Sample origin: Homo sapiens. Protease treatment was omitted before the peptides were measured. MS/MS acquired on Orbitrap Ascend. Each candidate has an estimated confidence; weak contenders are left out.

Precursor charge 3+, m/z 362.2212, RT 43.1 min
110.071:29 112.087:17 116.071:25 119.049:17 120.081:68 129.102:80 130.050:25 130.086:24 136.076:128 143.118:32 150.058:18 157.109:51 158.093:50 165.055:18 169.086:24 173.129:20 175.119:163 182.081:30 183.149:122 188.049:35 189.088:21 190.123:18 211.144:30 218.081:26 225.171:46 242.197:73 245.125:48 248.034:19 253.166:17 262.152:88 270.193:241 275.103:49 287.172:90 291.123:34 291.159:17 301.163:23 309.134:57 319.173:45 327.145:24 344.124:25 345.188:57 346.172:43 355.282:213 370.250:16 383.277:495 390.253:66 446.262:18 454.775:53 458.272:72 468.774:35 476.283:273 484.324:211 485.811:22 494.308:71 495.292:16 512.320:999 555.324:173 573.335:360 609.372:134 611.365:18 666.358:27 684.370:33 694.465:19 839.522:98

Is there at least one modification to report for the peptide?
No, nothing to report.

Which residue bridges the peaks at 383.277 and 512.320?
The match is glutamate (E): gap 129.043, residue mass 129.043.

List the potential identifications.
RIIEPLTSR [almost certain]

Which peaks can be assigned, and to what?
112.09 (imm. R-NH3), 157.11 (y1-H2O), 158.09 (y1-NH3), 175.12 (y1), 183.15 (internal PL-CO), 189.09 (internal TS), 211.14 (internal PL), 242.20 (a2), 245.13 (y2-NH3), 253.17 (b2-NH3), 262.15 (y2), 270.19 (b2), 287.17 (y5++), 345.19 (y3-H2O), 346.17 (y3-NH3), 355.28 (a3), 383.28 (b3), 458.27 (y4-H2O), 476.28 (y4), 484.32 (a4), 494.31 (b4-H2O), 495.29 (b4-NH3), 512.32 (b4), 555.32 (y5-H2O), 573.34 (y5), 609.37 (b5), 684.37 (y6-H2O)